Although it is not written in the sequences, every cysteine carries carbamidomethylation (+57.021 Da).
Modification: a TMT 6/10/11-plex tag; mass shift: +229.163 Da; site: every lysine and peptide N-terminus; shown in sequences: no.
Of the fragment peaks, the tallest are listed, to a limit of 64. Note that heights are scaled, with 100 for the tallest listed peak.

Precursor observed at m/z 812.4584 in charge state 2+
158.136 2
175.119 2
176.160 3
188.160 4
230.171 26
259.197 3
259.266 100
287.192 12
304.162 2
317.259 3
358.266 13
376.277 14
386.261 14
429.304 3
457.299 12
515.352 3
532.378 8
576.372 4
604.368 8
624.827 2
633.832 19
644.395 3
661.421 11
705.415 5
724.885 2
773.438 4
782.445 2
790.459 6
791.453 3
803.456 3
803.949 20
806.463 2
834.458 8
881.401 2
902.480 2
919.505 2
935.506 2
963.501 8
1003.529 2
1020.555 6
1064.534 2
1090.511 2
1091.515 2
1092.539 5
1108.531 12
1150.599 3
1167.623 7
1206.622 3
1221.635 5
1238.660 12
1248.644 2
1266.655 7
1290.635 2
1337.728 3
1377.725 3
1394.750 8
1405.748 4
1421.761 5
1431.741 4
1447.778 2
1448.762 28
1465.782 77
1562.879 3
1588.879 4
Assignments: {"230.171": "tag ion", "803.949": "precursor-NH3 2+", "376.277": "y1", "386.261": "b2", "358.266": "a2", "287.192": "b1", "457.299": "b3", "1238.660": "y8", "661.421": "y3", "963.501": "b7", "532.378": "y2", "834.458": "b6", "604.368": "b4", "1167.623": "y7", "790.459": "y4", "1020.555": "y6", "705.415": "b5", "1092.539": "b8", "1221.635": "y8-NH3", "773.438": "y4-NH3", "576.372": "a4", "644.395": "y3-NH3", "259.197": "a1", "515.352": "y2-NH3", "1150.599": "y7-NH3", "803.456": "precursor-H2O 2+", "1337.728": "y9", "429.304": "a3", "1248.644": "b9", "806.463": "a6", "1003.529": "y6-NH3", "919.505": "y5", "935.506": "a7", "624.827": "b9 2+", "902.480": "y5-NH3"}
Likeliest peptide: GVAFTEEERK, 99%
Molecular formula: C66[13C]8H120N16[15N]2O22
Theoretical neutral mass: 1622.9034 Da
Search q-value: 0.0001
Organism: Bacillus subtilis
Precursor neutral mass: 1622.902 Da
Order not fixed by the main ion series: none

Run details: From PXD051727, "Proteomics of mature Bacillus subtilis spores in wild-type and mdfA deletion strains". Taxon: Bacillus subtilis PY79. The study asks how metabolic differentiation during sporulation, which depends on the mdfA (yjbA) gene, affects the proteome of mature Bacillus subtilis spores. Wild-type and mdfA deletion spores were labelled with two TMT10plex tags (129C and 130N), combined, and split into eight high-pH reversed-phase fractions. Conditions of this sample: strain: PY79; material: mature spores; extract: high pH reversed-phase peptide fraction; fraction: 3. The enzyme used for digestion was trypsin. Acquired on Orbitrap Fusion.